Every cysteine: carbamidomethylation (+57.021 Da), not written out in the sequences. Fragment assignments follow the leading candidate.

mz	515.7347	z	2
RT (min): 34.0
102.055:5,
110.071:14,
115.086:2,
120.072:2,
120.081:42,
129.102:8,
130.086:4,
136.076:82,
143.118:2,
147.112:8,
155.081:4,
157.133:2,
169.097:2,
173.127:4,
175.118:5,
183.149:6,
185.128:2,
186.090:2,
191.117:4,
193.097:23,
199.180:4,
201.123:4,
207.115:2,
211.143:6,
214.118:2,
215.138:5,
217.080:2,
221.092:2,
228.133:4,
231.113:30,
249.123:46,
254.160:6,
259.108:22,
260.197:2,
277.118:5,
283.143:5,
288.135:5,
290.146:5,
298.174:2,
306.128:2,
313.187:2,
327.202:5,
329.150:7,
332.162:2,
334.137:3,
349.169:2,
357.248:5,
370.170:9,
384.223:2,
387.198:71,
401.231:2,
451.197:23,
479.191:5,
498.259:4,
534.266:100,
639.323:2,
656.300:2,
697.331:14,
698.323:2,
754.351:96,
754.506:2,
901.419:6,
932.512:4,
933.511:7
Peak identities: 290.146: y2 +RD; 387.198: y3 +P; 534.266: y4 +F; 697.331: y5 +Y; 349.169: y5++; 754.351: y6 +G; 901.419: y7 +F; 277.118: b2 +EF; 334.137: b3 +G; 370.170: y3-NH3; 259.108: b2-H2O; 479.191: b4-H2O; 102.055: a1; 249.123: a2; 193.097: int. GY-CO; 221.092: int. GY; 254.160: int. PR; 401.231: int. FPR; 120.081: imm(F); 136.076: imm(Y); 698.323: y5 isotope
Leading candidate: EFGYFPRD (firm, 99%)
Formula: C49H63N11O14
Error: -0.7 ppm
Matched intensity: 72%
Bonds covered: 6 of 7
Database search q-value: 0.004
Observed mass: 1029.455 Da
Peptide ends: one end was not made by the enzyme
Residues the ladder does not order: R7-D8

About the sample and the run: Experimental condition: run type: standard; material: synthetic tryptic peptide pool. MS instrument: Orbitrap Fusion ETD | fragmentation: HCD. Sample: chemically synthesised peptides.